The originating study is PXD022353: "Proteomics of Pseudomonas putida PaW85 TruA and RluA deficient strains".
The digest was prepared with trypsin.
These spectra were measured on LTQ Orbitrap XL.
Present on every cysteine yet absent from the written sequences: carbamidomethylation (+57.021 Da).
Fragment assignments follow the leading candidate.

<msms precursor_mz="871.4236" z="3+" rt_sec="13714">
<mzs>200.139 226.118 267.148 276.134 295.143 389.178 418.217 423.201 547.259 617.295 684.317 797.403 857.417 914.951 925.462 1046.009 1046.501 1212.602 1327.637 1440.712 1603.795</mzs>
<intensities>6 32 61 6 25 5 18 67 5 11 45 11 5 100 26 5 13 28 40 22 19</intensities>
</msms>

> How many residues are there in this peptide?
It has 21 residues.

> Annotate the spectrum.
418.217 y3, 547.259 y4, 684.317 y5, 797.403 y6, 925.462 y7, 1212.602 y10, 1327.637 y11, 1440.712 y12, 1603.795 y13, 914.951 y15^2, 1046.009 y17^2, 295.143 b2, 423.201 b3, 857.417 y14-H2O^2, 267.148 a2, 226.118 internal PQ, 276.134 internal FQ, 389.178 internal PQY, 617.295 internal PQYLD

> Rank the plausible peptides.
FFQVFDPQYLDSSIQIHEGWR
How sure: confident
Other candidates: none close

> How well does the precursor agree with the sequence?
The calculated m/z comes out at 871.4238, for an error of -0.2 ppm.

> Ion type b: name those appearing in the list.
b2 and b3.